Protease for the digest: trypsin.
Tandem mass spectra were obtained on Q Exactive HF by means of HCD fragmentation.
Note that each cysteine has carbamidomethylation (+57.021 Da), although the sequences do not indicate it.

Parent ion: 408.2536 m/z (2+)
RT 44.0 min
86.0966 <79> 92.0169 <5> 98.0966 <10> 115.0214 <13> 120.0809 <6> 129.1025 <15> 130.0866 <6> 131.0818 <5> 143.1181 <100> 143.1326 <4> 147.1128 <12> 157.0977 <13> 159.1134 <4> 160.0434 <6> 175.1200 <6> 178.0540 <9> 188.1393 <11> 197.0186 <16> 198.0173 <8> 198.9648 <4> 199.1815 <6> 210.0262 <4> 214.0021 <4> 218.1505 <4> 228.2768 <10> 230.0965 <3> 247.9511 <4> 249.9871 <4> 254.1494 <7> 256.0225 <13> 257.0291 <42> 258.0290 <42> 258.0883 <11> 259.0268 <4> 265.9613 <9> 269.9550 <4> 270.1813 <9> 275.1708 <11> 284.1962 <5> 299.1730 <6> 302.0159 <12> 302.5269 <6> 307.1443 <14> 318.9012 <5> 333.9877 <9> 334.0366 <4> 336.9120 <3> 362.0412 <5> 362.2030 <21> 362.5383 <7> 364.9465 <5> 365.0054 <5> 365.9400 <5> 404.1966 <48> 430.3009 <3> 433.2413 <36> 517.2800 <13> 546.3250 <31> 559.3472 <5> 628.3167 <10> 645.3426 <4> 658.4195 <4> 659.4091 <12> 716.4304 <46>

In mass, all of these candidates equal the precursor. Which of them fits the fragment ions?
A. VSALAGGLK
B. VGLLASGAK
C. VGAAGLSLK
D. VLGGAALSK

The peptide is VGLLASGAK (B). Number of matched b and y ions: 2 for A, 10 for B, 5 for C and 4 for D.

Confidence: very strong
Matched peaks: 86.10 -> immonium L/I, 716.43 -> y8, 433.24 -> y5, 546.33 -> y6, 362.20 -> y4, 129.10 -> a2, 157.10 -> b2, 147.11 -> y1, 659.41 -> y7, 275.17 -> y3, 270.18 -> b3, 130.09 -> y1-NH3, 284.20 -> int GLL, 218.15 -> y2